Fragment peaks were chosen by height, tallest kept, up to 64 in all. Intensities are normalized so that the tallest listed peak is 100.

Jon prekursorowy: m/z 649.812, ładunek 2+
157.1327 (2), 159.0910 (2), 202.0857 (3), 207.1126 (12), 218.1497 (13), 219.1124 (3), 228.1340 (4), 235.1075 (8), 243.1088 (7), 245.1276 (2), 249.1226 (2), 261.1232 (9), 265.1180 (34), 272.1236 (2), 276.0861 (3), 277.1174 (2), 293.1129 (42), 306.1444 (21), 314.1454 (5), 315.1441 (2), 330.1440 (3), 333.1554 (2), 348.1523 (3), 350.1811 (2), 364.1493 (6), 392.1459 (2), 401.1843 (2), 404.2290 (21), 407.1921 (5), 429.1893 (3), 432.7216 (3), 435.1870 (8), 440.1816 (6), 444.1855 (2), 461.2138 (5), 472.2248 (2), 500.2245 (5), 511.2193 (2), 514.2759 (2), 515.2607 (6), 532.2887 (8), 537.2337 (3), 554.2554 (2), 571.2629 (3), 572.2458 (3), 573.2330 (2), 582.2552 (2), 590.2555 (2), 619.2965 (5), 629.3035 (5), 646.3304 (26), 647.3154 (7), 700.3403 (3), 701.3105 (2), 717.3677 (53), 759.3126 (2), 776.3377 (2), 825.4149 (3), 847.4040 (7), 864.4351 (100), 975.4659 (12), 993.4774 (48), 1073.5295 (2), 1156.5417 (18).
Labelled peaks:
y2	218.1497
y3	404.2290
y4	532.2887
y5	646.3304
y6	717.3677
y7	864.4351
y7^2	432.7216
y8	993.4774
y9	1156.5417
b3	306.1444
b4	435.1870
b5	582.2552
y4-18	514.2759
y4-17	515.2607
y5-17	629.3035
y6-17	700.3403
y7-17	847.4040
y8-18	975.4659
a4	407.1921
int. AY-28	207.1126
int. FA	219.1124
int. AY	235.1075
int. NQ	243.1088
int. EF-28	249.1226
int. YE-28	265.1180
int. EF	277.1174
int. YE	293.1129
int. ANQ	314.1454
int. QW	315.1441
int. EFA-18	330.1440
int. FAN	333.1554
int. EFA	348.1523
int. AYE	364.1493
int. NQW	429.1893
int. YEF	440.1816
int. FANQ	461.2138
int. ANQW	500.2245
int. AYEF	511.2193
immonium W	159.0910
Top candidate: AAYEFANQWAK
Probability correct: 99%
Close rivals: none in contention
Share of listed intensity explained: 88% | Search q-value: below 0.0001 | Measured neutral mass: 1297.609 Da

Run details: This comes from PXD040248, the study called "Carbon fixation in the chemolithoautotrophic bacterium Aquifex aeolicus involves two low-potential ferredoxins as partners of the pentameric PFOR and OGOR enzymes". Sample organism: Aquifex aeolicus. The sample: strain: VF5; material: cells; medium: SME mineral medium with thiosulfate under H2/CO2; time: late exponential phase; extract: total protein extract (5% SDS), S-Trap digestion. Protease: trypsin. Mass spectrometer: Q Exactive. Fragmentation method: HCD.